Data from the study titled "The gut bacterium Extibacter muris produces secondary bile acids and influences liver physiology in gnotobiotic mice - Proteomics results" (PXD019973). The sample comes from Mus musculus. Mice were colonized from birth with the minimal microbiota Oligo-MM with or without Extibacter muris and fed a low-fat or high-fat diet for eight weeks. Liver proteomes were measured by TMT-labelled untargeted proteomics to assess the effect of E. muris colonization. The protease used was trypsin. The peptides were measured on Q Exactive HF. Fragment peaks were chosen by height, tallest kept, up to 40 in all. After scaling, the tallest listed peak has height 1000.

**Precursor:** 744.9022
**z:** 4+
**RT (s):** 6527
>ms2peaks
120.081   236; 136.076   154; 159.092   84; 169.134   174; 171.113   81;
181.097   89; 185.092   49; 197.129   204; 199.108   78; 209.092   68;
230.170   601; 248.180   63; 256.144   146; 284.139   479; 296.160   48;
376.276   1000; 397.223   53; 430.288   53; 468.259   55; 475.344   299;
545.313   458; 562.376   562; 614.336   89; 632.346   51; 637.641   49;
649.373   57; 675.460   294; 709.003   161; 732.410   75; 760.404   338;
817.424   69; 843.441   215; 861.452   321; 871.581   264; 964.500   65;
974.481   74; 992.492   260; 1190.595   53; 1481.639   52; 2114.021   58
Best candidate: [+229.1629]-LSDSQTMPTPWLAEMTSPVISVK[+229.1629] (0.99)
Chemical formula: C127[13C]8H220N28[15N]2O40S2; Backbone bonds with an ion: 12 of 22; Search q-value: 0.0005; Protein: Coxsackievirus and adenovirus receptor homolog (Cxadr, P97792); Residues the ladder does not order: L1-S2, P8-T9, P10-S17, P18-V19
Peaks accounted for:
y1: 376.276
tag ion: 230.170
y3: 562.376
internal-PW: 284.139
b3: 545.313
b5: 760.404
b6: 861.452
y2: 475.344
y4: 675.460
y6: 871.581
b7: 992.492
b6-H2O: 843.441
internal-PV: 197.129
internal-PV-CO: 169.134
internal-PW-CO: 256.144
b4-H2O: 614.336
internal-PT-H2O: 181.097
immonium W: 159.092
internal-PT-CO: 171.113
internal-PT: 199.108
a5: 732.410
b7-H2O: 974.481
a7: 964.500
internal-PWLA: 468.259
b2: 430.288
internal-PWL: 397.223
b9: 1190.595
b4: 632.346
internal-SP: 185.092
internal-PTP: 296.160